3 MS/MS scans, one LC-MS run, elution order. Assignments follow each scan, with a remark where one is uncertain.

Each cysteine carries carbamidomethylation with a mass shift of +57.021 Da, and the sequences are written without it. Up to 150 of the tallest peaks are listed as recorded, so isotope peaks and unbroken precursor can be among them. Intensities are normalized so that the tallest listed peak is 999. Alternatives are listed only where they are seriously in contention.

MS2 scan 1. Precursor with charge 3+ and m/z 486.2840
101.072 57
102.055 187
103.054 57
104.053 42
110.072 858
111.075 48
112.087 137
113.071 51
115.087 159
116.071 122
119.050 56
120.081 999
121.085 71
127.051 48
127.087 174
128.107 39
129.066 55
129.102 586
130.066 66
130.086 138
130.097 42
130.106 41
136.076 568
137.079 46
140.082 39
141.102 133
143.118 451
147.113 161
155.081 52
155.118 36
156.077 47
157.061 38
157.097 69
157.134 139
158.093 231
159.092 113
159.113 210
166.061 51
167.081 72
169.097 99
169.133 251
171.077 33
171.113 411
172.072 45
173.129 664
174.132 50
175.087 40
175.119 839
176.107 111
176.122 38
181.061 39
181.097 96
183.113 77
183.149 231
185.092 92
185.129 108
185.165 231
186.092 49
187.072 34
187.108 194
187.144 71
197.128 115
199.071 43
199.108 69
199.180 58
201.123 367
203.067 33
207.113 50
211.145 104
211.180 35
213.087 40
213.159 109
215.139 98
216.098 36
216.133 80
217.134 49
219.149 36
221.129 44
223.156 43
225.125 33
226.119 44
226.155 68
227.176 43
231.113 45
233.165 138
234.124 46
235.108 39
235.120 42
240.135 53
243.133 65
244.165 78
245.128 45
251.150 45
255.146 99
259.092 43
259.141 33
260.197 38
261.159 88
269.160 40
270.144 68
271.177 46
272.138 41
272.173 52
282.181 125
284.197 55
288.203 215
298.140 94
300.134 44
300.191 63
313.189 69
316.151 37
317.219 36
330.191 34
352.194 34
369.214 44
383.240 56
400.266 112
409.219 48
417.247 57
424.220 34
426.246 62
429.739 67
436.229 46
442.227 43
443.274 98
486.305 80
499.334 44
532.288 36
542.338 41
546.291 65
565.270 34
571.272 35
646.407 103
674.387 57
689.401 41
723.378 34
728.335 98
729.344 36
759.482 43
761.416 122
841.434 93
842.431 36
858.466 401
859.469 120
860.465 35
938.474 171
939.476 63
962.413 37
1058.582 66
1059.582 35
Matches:
#1 VSLVSIPSKEELR | near certain, 99%
Peak labels: y1 +R 175.119, y2 +L 288.203, y3 +E 417.247, y4 +E 546.291, y5 +K 674.387, y6 +S 761.416, y7 +P 858.466, y7²⁺ 429.739, y9 +SI 1058.582, b2 +VS 187.108, b3 +L 300.191, y1-NH3 158.093, y2-NH3 271.177, y7-NH3 841.434, b2-H2O 169.097, b3-H2O 282.181, a2 159.113, internal PSK 313.189, internal PSKE 442.227, internal PSKEE 571.272, imm E 102.055, imm R-NH3 112.087, y1 iso1 176.122, y7-NH3 iso1 842.431, y7 iso1 859.469, y7 iso2 860.465, y9 iso1 1059.582

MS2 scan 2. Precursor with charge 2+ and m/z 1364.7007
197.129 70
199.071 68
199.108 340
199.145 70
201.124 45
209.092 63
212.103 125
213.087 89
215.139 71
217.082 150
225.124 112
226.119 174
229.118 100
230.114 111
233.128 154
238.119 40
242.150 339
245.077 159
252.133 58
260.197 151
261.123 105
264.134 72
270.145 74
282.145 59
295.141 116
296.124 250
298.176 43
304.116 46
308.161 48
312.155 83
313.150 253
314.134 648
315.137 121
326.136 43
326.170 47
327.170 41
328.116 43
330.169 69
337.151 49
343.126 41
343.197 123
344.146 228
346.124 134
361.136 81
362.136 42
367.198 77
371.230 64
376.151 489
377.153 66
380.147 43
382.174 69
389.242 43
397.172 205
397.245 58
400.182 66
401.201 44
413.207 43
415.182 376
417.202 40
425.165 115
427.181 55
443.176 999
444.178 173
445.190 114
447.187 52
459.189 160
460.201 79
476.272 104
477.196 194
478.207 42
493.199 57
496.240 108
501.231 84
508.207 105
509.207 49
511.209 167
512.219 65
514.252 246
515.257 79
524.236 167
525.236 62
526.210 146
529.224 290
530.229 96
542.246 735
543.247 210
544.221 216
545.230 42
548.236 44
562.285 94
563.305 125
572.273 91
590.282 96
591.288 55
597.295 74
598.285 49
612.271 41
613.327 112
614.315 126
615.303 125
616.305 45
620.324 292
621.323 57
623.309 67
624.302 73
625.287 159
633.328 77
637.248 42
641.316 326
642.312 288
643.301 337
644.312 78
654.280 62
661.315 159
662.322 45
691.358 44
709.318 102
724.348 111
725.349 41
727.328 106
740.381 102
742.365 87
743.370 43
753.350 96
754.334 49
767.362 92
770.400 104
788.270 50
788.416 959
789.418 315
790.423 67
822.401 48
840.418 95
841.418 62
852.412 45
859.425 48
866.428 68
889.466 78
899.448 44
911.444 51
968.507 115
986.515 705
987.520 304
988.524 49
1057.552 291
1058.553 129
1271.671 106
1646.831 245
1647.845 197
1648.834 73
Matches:
#1 IQTPTDEVVVPYDTLAPTPAGSSEIK | very likely, 90%
Peak labels: y2 +IK 260.197, y3 +E 389.242, y4 +S 476.272, y5 +S 563.305, y6 +G 620.324, y7 +A 691.358, y8 +P 788.416, y9 +T 889.466, y10 +P 986.515, y11 +A 1057.552, y16 1646.831, b2 +IQ 242.150, b3 +T 343.197, y3-H2O 371.230, y8-H2O 770.400, y10-H2O 968.507, b2-NH3 225.124, b3-NH3 326.170, b7-H2O 767.362, b8-H2O 866.428, internal PAG 226.119, internal APT-H2O 252.133, internal APT 270.145, internal PTD-H2O 296.124, internal SSE 304.116, internal DTL-H2O 312.155, internal PAGS 313.150, internal PTD 314.134, internal DEV-H2O 326.136, internal TDE-H2O 328.116, internal DTL 330.169, internal DEV 344.146, internal TDE 346.124, internal GSSE 361.136, internal YDT-H2O 362.136, internal APTP 367.198, internal PYD 376.151, internal YDT 380.147, internal PAGSS 400.182, internal DTLA 401.201, internal TPTD 415.182, internal PTDE 443.176, internal TDEV 445.190, internal PYDT 477.196, internal PAGSSE 529.224, internal PTDEV 542.246, internal PYDTL 590.282, internal PTDEVV 641.316, internal PYDTLA 661.315, internal PTD iso1 315.137, internal PYD iso1 377.153, internal PTDE iso1 444.178, internal PAGSSE iso1 530.229, internal PTDEV iso1 543.247, internal PYDTL iso1 591.288, y6 iso1 621.323, internal PYDTLA iso1 662.322, y8 iso1 789.418, y8 iso2 790.423, y10 iso1 987.520, y10 iso2 988.524, y11 iso1 1058.553, y16 iso1 1647.845

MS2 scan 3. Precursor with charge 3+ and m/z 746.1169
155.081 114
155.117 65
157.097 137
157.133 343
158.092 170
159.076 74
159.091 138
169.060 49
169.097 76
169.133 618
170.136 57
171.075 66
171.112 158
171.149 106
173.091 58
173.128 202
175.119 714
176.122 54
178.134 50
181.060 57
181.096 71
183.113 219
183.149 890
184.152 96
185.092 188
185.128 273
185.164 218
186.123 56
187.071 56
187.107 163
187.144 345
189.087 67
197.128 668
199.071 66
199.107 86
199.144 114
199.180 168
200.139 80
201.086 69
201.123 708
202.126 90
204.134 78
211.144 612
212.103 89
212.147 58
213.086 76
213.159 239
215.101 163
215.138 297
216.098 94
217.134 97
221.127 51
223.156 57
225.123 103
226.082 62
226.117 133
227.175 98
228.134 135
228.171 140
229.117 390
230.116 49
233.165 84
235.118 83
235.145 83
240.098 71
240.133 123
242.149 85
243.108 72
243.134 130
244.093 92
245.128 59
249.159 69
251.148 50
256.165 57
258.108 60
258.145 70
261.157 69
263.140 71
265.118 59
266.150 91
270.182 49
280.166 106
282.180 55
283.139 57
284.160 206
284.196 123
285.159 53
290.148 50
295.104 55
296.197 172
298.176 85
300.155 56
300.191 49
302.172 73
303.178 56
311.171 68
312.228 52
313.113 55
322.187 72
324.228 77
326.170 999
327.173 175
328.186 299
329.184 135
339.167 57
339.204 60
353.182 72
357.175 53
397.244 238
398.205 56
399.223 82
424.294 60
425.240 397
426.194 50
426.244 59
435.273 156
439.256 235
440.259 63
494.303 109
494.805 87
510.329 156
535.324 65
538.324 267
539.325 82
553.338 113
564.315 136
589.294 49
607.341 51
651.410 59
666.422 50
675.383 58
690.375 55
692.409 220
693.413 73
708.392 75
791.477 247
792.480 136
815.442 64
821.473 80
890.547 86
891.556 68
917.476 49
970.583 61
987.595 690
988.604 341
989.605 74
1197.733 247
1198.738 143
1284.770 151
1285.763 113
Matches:
#1 LPLDVISTLSPLPVVKEIFR | toss-up, 50%
#2 LPLDVISTISPLPVVKEIFR | toss-up, 50%
Peak labels, assuming the first: y1 +R 175.119, y2 +F 322.187, y3 +I 435.273, y4 +E 564.315, y5 +K 692.409, y6 +V 791.477, y7 +V 890.547, y8 +P 987.595, y8²⁺ 494.303, y10 +PL 1197.733, y11 +S 1284.770, b2 +LP 211.144, b3 +L 324.228, b4 +D 439.256, b5 +V 538.324, b6 +I 651.410, y1-NH3 158.092, y5-NH3 675.383, b8-H2O 821.473, a2 183.149, a5 510.329, internal LSP-H2O 280.166, internal VIS-H2O 282.180, internal IST-H2O 284.160, internal PVV 296.197, internal LSP 298.176, internal VIS 300.191, internal IST 302.172, internal PLD 326.170, internal LDV 328.186, internal TLSP 399.223, internal PVVK 424.294, internal PLDV 425.240, internal PVVKE 553.338, internal PVVKEI 666.422, y1 iso1 176.122, a2 iso1 184.152, b2 iso1 212.147, internal PLD iso1 327.173, internal PLDV iso1 426.244, b4 iso1 440.259, y8²⁺ iso1 494.805, b5 iso1 539.325, y5 iso1 693.413, y6 iso1 792.480, y7 iso1 891.556, y8 iso1 988.604, y8 iso2 989.605, y10 iso1 1198.738, y11 iso1 1285.763

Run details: Proteolytic enzyme: trypsin. Tandem mass spectra were obtained by HCD.